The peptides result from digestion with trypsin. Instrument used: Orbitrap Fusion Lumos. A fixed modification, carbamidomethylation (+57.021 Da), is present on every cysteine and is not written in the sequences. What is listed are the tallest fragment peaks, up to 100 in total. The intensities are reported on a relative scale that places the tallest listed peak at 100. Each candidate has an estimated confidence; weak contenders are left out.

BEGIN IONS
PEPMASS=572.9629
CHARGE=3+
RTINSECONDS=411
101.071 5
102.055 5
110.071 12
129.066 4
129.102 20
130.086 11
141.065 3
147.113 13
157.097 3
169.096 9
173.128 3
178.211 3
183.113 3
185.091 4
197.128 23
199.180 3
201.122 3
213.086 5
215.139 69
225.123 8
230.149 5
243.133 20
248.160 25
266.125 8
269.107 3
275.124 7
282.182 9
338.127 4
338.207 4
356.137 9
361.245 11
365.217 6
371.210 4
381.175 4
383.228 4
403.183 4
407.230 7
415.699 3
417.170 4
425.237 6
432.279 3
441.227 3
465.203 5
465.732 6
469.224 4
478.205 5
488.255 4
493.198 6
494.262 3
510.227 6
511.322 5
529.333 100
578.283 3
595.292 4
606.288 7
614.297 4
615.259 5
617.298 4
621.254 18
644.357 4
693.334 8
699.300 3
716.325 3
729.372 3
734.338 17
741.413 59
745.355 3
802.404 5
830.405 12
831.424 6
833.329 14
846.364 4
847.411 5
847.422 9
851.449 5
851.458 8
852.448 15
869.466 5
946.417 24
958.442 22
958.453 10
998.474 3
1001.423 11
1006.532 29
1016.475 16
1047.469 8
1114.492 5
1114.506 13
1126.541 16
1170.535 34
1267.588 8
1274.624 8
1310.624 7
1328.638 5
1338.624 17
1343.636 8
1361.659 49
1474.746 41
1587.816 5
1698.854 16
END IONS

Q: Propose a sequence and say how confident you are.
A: ELLSMHHQPDPALTK
Match probability: 99%
Lower-ranked matches: n/a

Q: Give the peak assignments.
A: imm. Q at 101.071, a1 at 102.055, imm. H at 110.071, y1-H2O at 129.102, y1-NH3 at 130.086, y1 at 147.113, internal PA at 169.096, internal LS-CO at 173.128, internal LS-H2O at 183.113, internal PD-CO at 185.091, internal LS at 201.122, internal PD at 213.086, a2 at 215.139, b2-H2O at 225.123, y2-H2O at 230.149, b2 at 243.133, y2 at 248.160, internal HQ at 266.125, internal MH at 269.107, internal HH at 275.124, internal PAL at 282.182, internal SMH-H2O at 338.127, b3-H2O at 338.207, internal SMH at 356.137, y3 at 361.245, y7^2 at 371.210, internal PDPA at 381.175, internal PALT at 383.228, internal HHQ at 403.183, b7-H2O^2 at 415.699, b4-H2O at 425.237, y4 at 432.279, internal LSMH at 469.224, internal HQPD at 478.205, internal SMHH at 493.198, internal PDPAL at 494.262, y5-H2O at 511.322, y5 at 529.333, y6 at 644.357, b6-H2O at 693.334, y13-NH3^2 at 729.372, y7 at 741.413, b7-H2O at 830.405, y8-H2O at 851.458, y8-NH3 at 852.448, y8 at 869.466, b8-H2O at 958.453, y9 at 1006.532, b10-H2O at 1170.535, b11-H2O at 1267.588, y11 at 1274.624, b12-H2O at 1338.624, y12-H2O at 1343.636, y12 at 1361.659, y13 at 1474.746, y14 at 1587.816

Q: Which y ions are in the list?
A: y1, y2, y3, y4, y5, y6, y7, y8, y9, y11, y12, y13 and y14.

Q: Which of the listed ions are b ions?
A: b2.